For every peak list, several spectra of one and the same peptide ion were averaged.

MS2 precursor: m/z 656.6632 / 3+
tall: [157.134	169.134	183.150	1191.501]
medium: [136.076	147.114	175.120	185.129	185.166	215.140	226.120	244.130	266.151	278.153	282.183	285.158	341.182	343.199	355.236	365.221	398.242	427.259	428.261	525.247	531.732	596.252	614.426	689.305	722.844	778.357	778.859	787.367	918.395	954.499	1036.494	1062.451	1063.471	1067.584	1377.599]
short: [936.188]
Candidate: ALPLPVSVPSHC[Glutathione]ALMK, probability 90%
Monoisotopic mass: 1966.9679 Da | Species: Escherichia coli | Stretches of unproven order: A1-L2, P5-V6, S7-V8, P9-L14
Fragment assignments: y1 at 147.114; y2 at 278.153; y8 at 1191.501; y8^2 at 596.252; y10 at 1377.599; y10^2 at 689.305; y12^2 at 787.367; b2 at 185.129; b3 at 282.183; y12-H2O^2 at 778.357; y12-NH3^2 at 778.859; a2 at 157.134

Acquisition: The sample under study is from Escherichia coli. Fragmentation: HCD.